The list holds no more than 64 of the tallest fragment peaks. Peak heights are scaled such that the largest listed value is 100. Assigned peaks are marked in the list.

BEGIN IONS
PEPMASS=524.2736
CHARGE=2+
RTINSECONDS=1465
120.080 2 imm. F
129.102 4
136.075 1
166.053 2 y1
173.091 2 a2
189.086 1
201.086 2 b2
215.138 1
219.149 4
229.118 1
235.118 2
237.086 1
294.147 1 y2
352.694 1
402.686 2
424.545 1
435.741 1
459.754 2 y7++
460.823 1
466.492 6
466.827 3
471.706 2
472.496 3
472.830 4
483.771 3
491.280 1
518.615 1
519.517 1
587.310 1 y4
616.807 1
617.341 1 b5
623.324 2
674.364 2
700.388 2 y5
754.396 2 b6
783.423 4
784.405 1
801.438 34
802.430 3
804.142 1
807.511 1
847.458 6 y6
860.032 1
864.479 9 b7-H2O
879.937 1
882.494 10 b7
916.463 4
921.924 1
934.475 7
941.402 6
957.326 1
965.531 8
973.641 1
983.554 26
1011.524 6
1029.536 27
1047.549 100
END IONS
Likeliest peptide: EAFLRHKM[+15.9949]
Conf.: 0.90
Chemical formula: C46H74N14O12S; Calculated monoisotopic mass: 1046.5331 Da; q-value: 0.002; Taxon: Homo sapiens; Precursor neutral mass: 1046.533 Da

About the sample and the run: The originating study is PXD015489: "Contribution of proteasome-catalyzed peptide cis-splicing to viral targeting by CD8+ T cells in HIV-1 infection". The analysed material came from Homo sapiens. The sample: strain: C8166; material: T cell line cells; treatment: HIV-1 IIIB infection; extract: HLA class I-bound peptides (W6/32 immunoprecipitation). The peptides were analyzed without enzymatic digestion. Spectrometer: Orbitrap Fusion Lumos.